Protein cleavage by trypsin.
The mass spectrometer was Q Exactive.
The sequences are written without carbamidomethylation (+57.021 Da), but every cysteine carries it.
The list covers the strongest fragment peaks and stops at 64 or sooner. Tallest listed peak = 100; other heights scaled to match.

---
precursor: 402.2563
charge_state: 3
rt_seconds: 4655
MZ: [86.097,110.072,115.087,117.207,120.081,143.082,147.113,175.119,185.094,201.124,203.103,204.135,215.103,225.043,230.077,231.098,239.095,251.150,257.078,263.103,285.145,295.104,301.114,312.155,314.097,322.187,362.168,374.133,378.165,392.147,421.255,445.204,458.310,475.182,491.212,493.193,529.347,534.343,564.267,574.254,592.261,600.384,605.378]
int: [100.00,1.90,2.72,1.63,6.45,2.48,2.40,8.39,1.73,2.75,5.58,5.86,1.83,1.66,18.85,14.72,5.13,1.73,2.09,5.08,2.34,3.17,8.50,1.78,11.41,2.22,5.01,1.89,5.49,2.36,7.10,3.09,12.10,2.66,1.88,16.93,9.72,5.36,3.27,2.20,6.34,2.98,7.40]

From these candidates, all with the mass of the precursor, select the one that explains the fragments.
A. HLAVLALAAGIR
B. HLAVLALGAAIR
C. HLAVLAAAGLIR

C, HLAVLAAAGLIR. Compare the matched b and y ions: 7 for A, 7 for B and 9 for C.

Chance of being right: 99%
Matched peaks:
* 86.10 = L/I immonium
* 110.07 = H immonium
* 115.09 = internal-AA-CO
* 143.08 = internal-AA
* 175.12 = y1
* 251.15 = b2
* 322.19 = b3
* 421.26 = b4
* 458.31 = y4
* 529.35 = y5
* 534.34 = b5
* 600.38 = y6
* 605.38 = b6